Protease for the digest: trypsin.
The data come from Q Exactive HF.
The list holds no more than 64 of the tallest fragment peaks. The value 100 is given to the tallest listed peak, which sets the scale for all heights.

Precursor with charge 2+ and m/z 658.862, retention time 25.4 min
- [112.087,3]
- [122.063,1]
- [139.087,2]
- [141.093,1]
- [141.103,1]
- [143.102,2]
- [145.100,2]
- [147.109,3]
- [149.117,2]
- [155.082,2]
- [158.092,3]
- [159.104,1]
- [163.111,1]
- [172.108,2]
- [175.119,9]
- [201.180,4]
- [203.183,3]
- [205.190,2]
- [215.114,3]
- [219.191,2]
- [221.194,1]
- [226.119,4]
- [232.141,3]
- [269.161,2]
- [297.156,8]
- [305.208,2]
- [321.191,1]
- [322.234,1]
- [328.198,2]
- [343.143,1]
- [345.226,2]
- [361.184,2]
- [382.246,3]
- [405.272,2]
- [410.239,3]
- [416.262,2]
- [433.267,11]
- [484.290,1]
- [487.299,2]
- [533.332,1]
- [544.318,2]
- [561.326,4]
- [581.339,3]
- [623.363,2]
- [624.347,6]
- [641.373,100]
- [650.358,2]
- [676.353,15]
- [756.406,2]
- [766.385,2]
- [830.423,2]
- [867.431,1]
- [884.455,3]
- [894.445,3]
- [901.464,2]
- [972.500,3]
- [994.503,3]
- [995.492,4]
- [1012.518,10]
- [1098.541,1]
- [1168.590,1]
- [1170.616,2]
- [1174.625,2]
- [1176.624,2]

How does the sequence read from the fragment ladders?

In neutral form, the 2+ precursor at m/z 658.862 has a mass of 1315.709 Da.

y ions in order from the C-terminus, measured from water plus a proton (19.018):
y1 175.119: +156.101 = R
y2 232.141: +57.022 = G
y3 345.226: +113.085 = L/I
y4 416.262: +71.036 = A
y5 487.299: +71.037 = A
y6 544.318: +57.019 = G
y7 641.373: +97.055 = P
y8 756.406: +115.033 = D
y9 884.455: +128.049 = Q
Going from the last y ion to the whole peptide (MH+): 432.26 = Q with the terminal +304.21

b ladder from the N-terminus, baseline proton = 1.007:
b1 433.267: +432.260 = Q with the terminal +304.21
b2 561.326: +128.059 = Q
b3 676.353: +115.027 = D
b5 830.423: +154.070 = a gap consistent with G + P
b6 901.464: +71.041 = A
b7 972.500: +71.036 = A
MH+ less water exceeds the last b ion by 326.21, corresponding to residues not identified by this step

This spectrum was matched to [iTRAQ8plex]-QQDPGAALGR, which has a computed mass of 1315.715 Da. Note that the steps do not separate L from I.

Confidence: 0.99
Matched peaks: 175.119: y1 | 232.141: y2 | 345.226: y3 | 416.262: y4 | 487.299: y5 | 544.318: y6 | 641.373: y7 | 321.191: y7++ | 756.406: y8 | 884.455: y9 | 433.267: b1 | 561.326: b2 | 676.353: b3 | 830.423: b5 | 901.464: b6 | 972.500: b7 | 158.092: y1-NH3 | 215.114: y2-NH3 | 328.198: y3-NH3 | 624.347: y7-NH3 | 867.431: y9-NH3 | 405.272: a1 | 533.332: a2 | 650.358: precursor-NH3++ | 155.082: int. PG | 226.119: int. PGA | 297.156: int. PGAA | 410.239: int. PGAAL | 112.087: R-NH3 immonium